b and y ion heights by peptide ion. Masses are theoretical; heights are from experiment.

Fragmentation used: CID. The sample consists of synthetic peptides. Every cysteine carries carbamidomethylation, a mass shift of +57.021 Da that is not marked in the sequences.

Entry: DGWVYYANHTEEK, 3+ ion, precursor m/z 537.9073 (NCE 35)
m/z=173.056; y=0.8; label=b2
m/z=203.103; y=0.1; label=y3^2+
m/z=276.155; y=1.6; label=y2
m/z=322.156; y=0.3; label=y5^2+
m/z=359.135; y=16.1; label=b3
m/z=379.177; y=1.1; label=y6^2+
m/z=405.198; y=0.3; label=y3
m/z=414.696; y=1.5; label=y7^2+
m/z=458.203; y=7.6; label=b4
m/z=496.228; y=5.5; label=y8^2+
m/z=506.246; y=1.4; label=y4
m/z=577.759; y=36.9; label=y9^2+
m/z=604.262; y=0.5; label=b10^2+
m/z=621.267; y=1.0; label=b5
m/z=627.293; y=100.0; label=y10^2+
m/z=643.305; y=0.3; label=y5
m/z=720.333; y=15.7; label=y11^2+
m/z=733.305; y=2.0; label=b12^2+
m/z=748.844; y=1.1; label=y12^2+
m/z=757.348; y=0.3; label=y6
m/z=784.330; y=0.3; label=b6
m/z=828.385; y=0.5; label=y7
m/z=855.367; y=0.2; label=b7
m/z=969.410; y=0.1; label=b8
m/z=991.448; y=0.2; label=y8
m/z=1253.580; y=0.1; label=y10

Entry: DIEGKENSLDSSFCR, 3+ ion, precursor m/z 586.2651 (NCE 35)
m/z=168.078; y=0.1; label=y2^2+
m/z=175.119; y=1.0; label=y1
m/z=229.118; y=18.4; label=b2
m/z=241.613; y=0.2; label=y3^2+
m/z=272.142; y=0.6; label=b5^2+
m/z=285.129; y=0.8; label=y4^2+
m/z=328.645; y=3.0; label=y5^2+
m/z=335.150; y=5.4; label=y2
m/z=358.161; y=6.8; label=b3
m/z=386.158; y=5.0; label=y6^2+
m/z=393.685; y=0.1; label=b7^2+
m/z=415.182; y=0.5; label=b4
m/z=437.201; y=7.8; label=b8^2+
m/z=442.700; y=4.1; label=y7^2+
m/z=482.218; y=32.3; label=y3
m/z=486.216; y=3.8; label=y8^2+
m/z=493.743; y=27.9; label=b9^2+
m/z=543.238; y=4.4; label=y9^2+
m/z=543.277; y=4.4; label=b5
m/z=551.257; y=36.3; label=b10^2+
m/z=569.250; y=17.3; label=y4
m/z=594.773; y=6.8; label=b11^2+
m/z=607.759; y=0.6; label=y10^2+
m/z=638.289; y=11.2; label=b12^2+
m/z=656.282; y=23.1; label=y5
m/z=671.806; y=3.0; label=y11^2+
m/z=672.320; y=3.0; label=b6
m/z=700.317; y=22.7; label=y12^2+
m/z=711.823; y=2.0; label=b13^2+
m/z=764.838; y=100.0; label=y13^2+
m/z=771.309; y=57.6; label=y6
m/z=786.363; y=1.9; label=b7
m/z=791.838; y=4.3; label=b14^2+
m/z=821.380; y=0.1; label=y14^2+
m/z=873.395; y=22.6; label=b8
m/z=884.393; y=1.5; label=y7
m/z=971.425; y=0.5; label=y8
m/z=986.479; y=6.0; label=b9
m/z=1085.468; y=0.1; label=y9
m/z=1101.506; y=2.4; label=b10
m/z=1399.627; y=0.1; label=y12

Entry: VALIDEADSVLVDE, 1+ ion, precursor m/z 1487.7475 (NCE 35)
m/z=475.240; y=0.2; label=y4
m/z=512.308; y=1.8; label=b5
m/z=574.308; y=0.2; label=y5
m/z=641.350; y=1.9; label=b6
m/z=661.340; y=0.2; label=y6
m/z=712.388; y=8.2; label=b7
m/z=776.367; y=0.9; label=y7
m/z=827.415; y=13.8; label=b8
m/z=847.404; y=2.2; label=y8
m/z=914.447; y=20.1; label=b9
m/z=976.447; y=2.0; label=y9
m/z=1013.515; y=71.4; label=b10
m/z=1091.474; y=2.5; label=y10
m/z=1126.599; y=77.6; label=b11
m/z=1204.558; y=1.2; label=y11
m/z=1225.667; y=100.0; label=b12
m/z=1317.642; y=1.9; label=y12
m/z=1340.694; y=26.0; label=b13

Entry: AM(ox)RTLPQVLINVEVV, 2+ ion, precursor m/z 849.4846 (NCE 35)
m/z=346.197; y=3.4; label=y3
m/z=375.181; y=1.4; label=b3
m/z=445.266; y=1.6; label=y4
m/z=457.250; y=1.4; label=b8^2+
m/z=476.229; y=1.6; label=b4
m/z=513.792; y=4.3; label=b9^2+
m/z=559.309; y=6.7; label=y5
m/z=570.334; y=6.6; label=b10^2+
m/z=589.313; y=24.0; label=b5
m/z=627.355; y=10.6; label=b11^2+
m/z=672.393; y=5.4; label=y6
m/z=676.890; y=43.6; label=b12^2+
m/z=740.448; y=2.3; label=y13^2+
m/z=741.411; y=79.2; label=b13^2+
m/z=785.477; y=10.7; label=y7
m/z=790.945; y=100.0; label=b14^2+
m/z=814.424; y=6.7; label=b7
m/z=884.545; y=1.3; label=y8
m/z=913.492; y=21.3; label=b8
m/z=1012.604; y=1.9; label=y9
m/z=1026.576; y=18.2; label=b9
m/z=1109.656; y=20.8; label=y10
m/z=1139.661; y=45.1; label=b10
m/z=1222.741; y=1.1; label=y11
m/z=1253.703; y=7.4; label=b11
m/z=1323.788; y=0.5; label=y12
m/z=1352.772; y=12.9; label=b12
m/z=1479.889; y=0.4; label=y13
m/z=1481.814; y=1.7; label=b13
m/z=1580.883; y=0.1; label=b14

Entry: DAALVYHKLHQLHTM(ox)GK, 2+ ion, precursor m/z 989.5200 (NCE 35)
m/z=351.170; y=10.4; label=y3
m/z=371.193; y=19.4; label=b4
m/z=452.217; y=30.3; label=y4
m/z=470.261; y=22.3; label=b5
m/z=484.243; y=3.1; label=y8^2+
m/z=506.285; y=3.2; label=b9^2+
m/z=574.814; y=4.8; label=b10^2+
m/z=589.276; y=45.8; label=y5
m/z=633.324; y=18.6; label=b6
m/z=673.362; y=31.2; label=y11^2+
m/z=695.385; y=2.8; label=b12^2+
m/z=702.360; y=38.8; label=y6
m/z=754.893; y=55.6; label=y12^2+
m/z=763.915; y=18.1; label=b13^2+
m/z=770.383; y=61.0; label=b7
m/z=804.427; y=27.5; label=y13^2+
m/z=814.439; y=24.9; label=b14^2+
m/z=830.419; y=49.8; label=y7
m/z=860.969; y=12.3; label=y14^2+
m/z=887.956; y=78.2; label=b15^2+
m/z=896.488; y=21.4; label=y15^2+
m/z=898.478; y=71.9; label=b8
m/z=916.467; y=75.1; label=b16^2+
m/z=932.007; y=63.9; label=y16^2+
m/z=967.478; y=97.1; label=y8
m/z=1011.562; y=45.7; label=b9
m/z=1080.562; y=55.7; label=y9
m/z=1148.621; y=61.2; label=b10
m/z=1208.657; y=50.9; label=y10
m/z=1276.680; y=58.0; label=b11
m/z=1345.716; y=48.9; label=y11
m/z=1389.764; y=100.0; label=b12
m/z=1508.779; y=32.7; label=y12
m/z=1526.823; y=56.6; label=b13
m/z=1607.848; y=7.2; label=y13
m/z=1627.870; y=12.8; label=b14
m/z=1831.927; y=7.0; label=b16

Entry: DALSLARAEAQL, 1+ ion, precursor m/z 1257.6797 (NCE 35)
m/z=387.187; y=0.2; label=b4
m/z=500.271; y=0.3; label=b5
m/z=531.277; y=0.2; label=y5
m/z=571.309; y=0.7; label=b6
m/z=687.378; y=0.8; label=y6
m/z=727.410; y=4.4; label=b7
m/z=758.416; y=1.7; label=y7
m/z=798.447; y=1.4; label=b8
m/z=871.500; y=1.5; label=y8
m/z=927.489; y=13.6; label=b9
m/z=958.532; y=2.3; label=y9
m/z=998.527; y=2.5; label=b10
m/z=1071.616; y=1.9; label=y10
m/z=1126.585; y=9.4; label=b11
m/z=1142.653; y=100.0; label=y11

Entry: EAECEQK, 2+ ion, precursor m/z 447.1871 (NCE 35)
m/z=147.113; y=37.0; label=y1
m/z=201.087; y=4.3; label=b2
m/z=275.171; y=28.5; label=y2
m/z=282.626; y=4.8; label=y4^2+
m/z=330.130; y=7.6; label=b3
m/z=347.147; y=52.2; label=y5^2+
m/z=382.666; y=8.5; label=y6^2+
m/z=404.214; y=77.3; label=y3
m/z=490.160; y=2.0; label=b4
m/z=564.245; y=100.0; label=y4
m/z=619.203; y=9.9; label=b5
m/z=693.287; y=17.9; label=y5
m/z=747.261; y=27.5; label=b6
m/z=764.324; y=70.7; label=y6

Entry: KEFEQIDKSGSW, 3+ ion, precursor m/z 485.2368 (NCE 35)
m/z=203.110; y=0.3; label=b3^2+
m/z=205.097; y=16.3; label=y1
m/z=258.145; y=2.3; label=b2
m/z=267.632; y=1.8; label=b4^2+
m/z=282.642; y=0.4; label=y5^2+
m/z=292.129; y=2.6; label=y2
m/z=331.661; y=36.2; label=b5^2+
m/z=340.156; y=8.0; label=y6^2+
m/z=349.151; y=1.2; label=y3
m/z=388.203; y=36.4; label=b6^2+
m/z=396.698; y=19.3; label=y7^2+
m/z=405.213; y=7.0; label=b3
m/z=436.183; y=6.3; label=y4
m/z=445.716; y=9.2; label=b7^2+
m/z=460.727; y=5.4; label=y8^2+
m/z=509.764; y=6.2; label=b8^2+
m/z=525.249; y=2.2; label=y9^2+
m/z=534.256; y=13.1; label=b4
m/z=553.280; y=2.6; label=b9^2+
m/z=564.278; y=12.0; label=y5
m/z=581.791; y=4.6; label=b10^2+
m/z=598.783; y=2.7; label=y10^2+
m/z=625.307; y=53.1; label=b11^2+
m/z=662.314; y=76.5; label=b5
m/z=663.304; y=26.0; label=y11^2+
m/z=679.305; y=100.0; label=y6
m/z=775.398; y=6.6; label=b6
m/z=792.389; y=21.7; label=y7
m/z=890.425; y=1.5; label=b7
m/z=920.447; y=0.3; label=y8
m/z=1018.520; y=0.1; label=b8
m/z=1105.552; y=0.1; label=b9

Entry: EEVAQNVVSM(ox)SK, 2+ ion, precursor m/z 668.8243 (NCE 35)
m/z=234.145; y=7.7; label=y2
m/z=259.092; y=8.4; label=b2
m/z=358.161; y=8.2; label=b3
m/z=381.180; y=13.1; label=y3
m/z=390.700; y=0.5; label=y7^2+
m/z=429.198; y=7.3; label=b4
m/z=454.729; y=5.6; label=y8^2+
m/z=468.212; y=100.0; label=y4
m/z=490.247; y=22.2; label=y9^2+
m/z=539.782; y=36.3; label=y10^2+
m/z=557.257; y=8.8; label=b5
m/z=567.281; y=97.9; label=y5
m/z=604.303; y=9.4; label=y11^2+
m/z=666.349; y=0.1; label=y6
m/z=770.368; y=14.5; label=b7
m/z=780.392; y=66.0; label=y7
m/z=869.436; y=18.9; label=b8
m/z=908.451; y=37.3; label=y8
m/z=956.468; y=4.1; label=b9
m/z=979.488; y=43.8; label=y9
m/z=1078.556; y=13.2; label=y10
m/z=1103.504; y=6.4; label=b10
m/z=1190.536; y=2.7; label=b11
m/z=1207.599; y=0.1; label=y11

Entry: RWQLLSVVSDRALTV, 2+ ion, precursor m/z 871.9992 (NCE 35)
m/z=332.218; y=0.9; label=y3
m/z=343.188; y=4.1; label=b2
m/z=381.211; y=1.0; label=y7^2+
m/z=403.255; y=0.2; label=y4
m/z=442.261; y=3.0; label=b7^2+
m/z=471.246; y=3.6; label=b3
m/z=480.280; y=1.2; label=y9^2+
m/z=535.311; y=1.4; label=b9^2+
m/z=559.356; y=76.8; label=y5
m/z=580.338; y=1.1; label=y11^2+
m/z=584.330; y=5.6; label=b4
m/z=670.875; y=27.4; label=b11^2+
m/z=674.383; y=5.2; label=y6
m/z=697.414; y=19.4; label=b5
m/z=706.394; y=5.9; label=b12^2+
m/z=761.415; y=6.2; label=y7
m/z=762.936; y=18.7; label=b13^2+
m/z=784.446; y=13.1; label=b6
m/z=813.460; y=46.0; label=b14^2+
m/z=860.484; y=4.6; label=y8
m/z=883.515; y=12.5; label=b7
m/z=959.552; y=3.3; label=y9
m/z=982.583; y=23.6; label=b8
m/z=1046.584; y=9.9; label=y10
m/z=1069.615; y=5.5; label=b9
m/z=1159.668; y=8.0; label=y11
m/z=1184.642; y=100.0; label=b10
m/z=1272.752; y=6.4; label=y12
m/z=1340.743; y=0.1; label=b11
m/z=1400.811; y=6.5; label=y13
m/z=1586.890; y=12.3; label=y14